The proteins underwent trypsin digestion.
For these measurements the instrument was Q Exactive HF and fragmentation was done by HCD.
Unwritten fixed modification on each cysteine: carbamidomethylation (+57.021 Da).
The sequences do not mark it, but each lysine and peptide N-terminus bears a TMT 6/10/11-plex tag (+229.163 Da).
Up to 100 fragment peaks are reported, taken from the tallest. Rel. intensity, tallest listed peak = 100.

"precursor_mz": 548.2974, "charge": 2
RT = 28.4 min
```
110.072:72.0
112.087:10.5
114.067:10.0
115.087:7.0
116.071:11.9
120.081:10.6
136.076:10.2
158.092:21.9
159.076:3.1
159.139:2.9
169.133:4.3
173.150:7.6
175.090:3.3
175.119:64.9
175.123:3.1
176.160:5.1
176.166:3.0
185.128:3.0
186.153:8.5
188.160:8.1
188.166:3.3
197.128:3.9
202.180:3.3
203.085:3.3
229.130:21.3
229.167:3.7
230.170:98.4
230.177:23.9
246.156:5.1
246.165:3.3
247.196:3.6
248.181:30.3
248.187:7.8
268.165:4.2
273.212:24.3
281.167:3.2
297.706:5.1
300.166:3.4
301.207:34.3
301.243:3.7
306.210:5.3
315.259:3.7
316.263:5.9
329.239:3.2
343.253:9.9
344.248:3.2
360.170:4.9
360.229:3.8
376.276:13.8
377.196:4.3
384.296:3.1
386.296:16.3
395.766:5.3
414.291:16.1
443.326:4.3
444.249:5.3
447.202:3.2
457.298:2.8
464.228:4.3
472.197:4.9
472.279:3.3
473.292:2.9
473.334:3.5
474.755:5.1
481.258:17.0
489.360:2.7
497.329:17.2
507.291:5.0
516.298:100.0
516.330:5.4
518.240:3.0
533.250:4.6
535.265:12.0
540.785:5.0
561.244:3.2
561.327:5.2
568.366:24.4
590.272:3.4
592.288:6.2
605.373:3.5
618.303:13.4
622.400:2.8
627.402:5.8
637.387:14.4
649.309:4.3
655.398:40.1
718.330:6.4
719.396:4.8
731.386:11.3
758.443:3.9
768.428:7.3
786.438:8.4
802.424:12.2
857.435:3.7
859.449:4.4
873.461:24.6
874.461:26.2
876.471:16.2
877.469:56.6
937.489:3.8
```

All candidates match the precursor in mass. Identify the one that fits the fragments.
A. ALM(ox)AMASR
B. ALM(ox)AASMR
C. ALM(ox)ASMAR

Final answer: C, ALM(ox)ASMAR. Matched b and y ions by option: 6 for A, 6 for B and 9 for C.

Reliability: 99%
Ions assigned:
imm(R-NH3)	112.087
y1-NH3	158.092
y1	175.119
y2-NH3	229.130
intact tag	230.170
y2	246.156
a1	273.212
b1	301.207
y3-NH3	360.170
y3	377.196
a2	386.296
b2	414.291
y4-NH3	447.202
y4	464.228
b3-CH4SO	497.329
precursor-CH4SO++	516.298
y5-NH3	518.240
y5	535.265
b3	561.327
b4-CH4SO	568.366
y6-CH4SO	618.303
b5-CH4SO	655.398
b5	719.396
y7-CH4SO	731.386
b6-CH4SO	786.438